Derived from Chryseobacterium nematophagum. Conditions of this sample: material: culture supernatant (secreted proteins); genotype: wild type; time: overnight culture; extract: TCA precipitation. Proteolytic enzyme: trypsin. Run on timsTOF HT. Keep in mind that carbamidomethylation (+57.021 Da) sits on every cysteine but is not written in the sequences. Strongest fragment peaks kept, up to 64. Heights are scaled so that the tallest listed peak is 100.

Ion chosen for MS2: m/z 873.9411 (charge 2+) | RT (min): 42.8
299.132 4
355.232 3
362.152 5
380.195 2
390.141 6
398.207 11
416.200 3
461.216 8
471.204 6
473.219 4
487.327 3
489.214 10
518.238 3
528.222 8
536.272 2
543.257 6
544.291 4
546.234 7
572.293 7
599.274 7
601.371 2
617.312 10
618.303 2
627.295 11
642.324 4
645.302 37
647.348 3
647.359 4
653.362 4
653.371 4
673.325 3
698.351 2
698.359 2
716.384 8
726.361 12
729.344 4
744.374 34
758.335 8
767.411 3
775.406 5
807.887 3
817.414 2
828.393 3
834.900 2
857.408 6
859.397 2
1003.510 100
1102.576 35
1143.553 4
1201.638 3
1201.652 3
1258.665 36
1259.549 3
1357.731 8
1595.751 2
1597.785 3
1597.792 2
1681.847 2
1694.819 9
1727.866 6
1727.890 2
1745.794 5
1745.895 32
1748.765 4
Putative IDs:
#1 TAGCVGVVPMQCLQVK: 99%
Molecular formula: C73H127N21O22S3
Matched intensity: 64%
Cleavage: one end was not made by the enzyme
Order not fixed by the main ion series: T1-C4, P9-M10, L13-K16
Annotation: y4 (487.327); y5 (647.359); y6 (775.406); y8 (1003.510); y9 (1102.576); y10 (1201.638); y11 (1258.665); y12 (1357.731); b4 (390.141); b5 (489.214); b6 (546.234); b7 (645.302); b8 (744.374); b5-H2O (471.204); b6-H2O (528.222); b7-H2O (627.295); b8-H2O (726.361); a4 (362.152); a5 (461.216); a6 (518.238); VGVV internal (355.232); PMQCLQ internal (758.335)